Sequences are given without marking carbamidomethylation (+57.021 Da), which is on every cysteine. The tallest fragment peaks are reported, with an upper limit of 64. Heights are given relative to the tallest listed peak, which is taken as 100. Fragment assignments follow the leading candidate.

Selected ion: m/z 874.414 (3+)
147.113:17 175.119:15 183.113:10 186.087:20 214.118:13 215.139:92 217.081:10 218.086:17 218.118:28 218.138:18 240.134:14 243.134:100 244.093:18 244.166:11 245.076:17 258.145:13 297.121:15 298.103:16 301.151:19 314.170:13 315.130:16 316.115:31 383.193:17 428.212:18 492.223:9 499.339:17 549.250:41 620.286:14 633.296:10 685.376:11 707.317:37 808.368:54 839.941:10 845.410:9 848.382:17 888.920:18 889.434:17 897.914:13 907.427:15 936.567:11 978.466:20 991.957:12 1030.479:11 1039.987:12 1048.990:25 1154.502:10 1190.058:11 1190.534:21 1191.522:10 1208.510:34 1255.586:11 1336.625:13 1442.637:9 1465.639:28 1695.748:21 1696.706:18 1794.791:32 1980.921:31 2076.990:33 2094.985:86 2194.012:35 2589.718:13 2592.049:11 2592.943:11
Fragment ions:
y1 147.113
y4 492.223
y5 549.250
y6 620.286
y7 707.317
y8 808.368
y9 907.427
y10 978.466
y12 1208.510
y13 1336.625
y14 1465.639
y16 1695.748
y16^2+ 848.382
y17 1794.791
y17^2+ 897.914
y19 1980.921
y20 2094.985
y21 2194.012
y23^2+ 1190.058
b2 243.134
b3 314.170
b4 428.212
y2-H2O 258.145
y9-H2O 889.434
y12-H2O 1190.534
y17-H2O^2+ 888.920
a2 215.139
internal AN 186.087
internal NV 214.118
internal SE 217.081
internal EAN-H2O 297.121
internal VNS 301.151
internal EAN 315.130
Top hit: IEANVNSVVTEEKDDAVTSAGSEEK
Certainty: 90%
PTMs: none; Molecular formula: C107H177N29O47; Cleavages seen: 18 of 24; Source protein: Biorientation of chromosomes in cell division protein 1-like 1 (BOD1L1, Q8NFC6); Protein positions: 1638-1662; Organism: Homo sapiens; Stretches of unproven order: I1-E2, S7-V8, T10-E11, S22-E24

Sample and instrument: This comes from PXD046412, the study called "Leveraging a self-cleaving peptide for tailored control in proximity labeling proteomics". Source species: Homo sapiens. Recorded for this sample: material: cells; extract: streptavidin pull-down of biotinylated proteins. Peptides were produced with trypsin as the protease. Instrument for these spectra: Q Exactive HF. These are deconvoluted peaks, so an ion of higher charge, the precursor included, can appear at its 1+ m/z.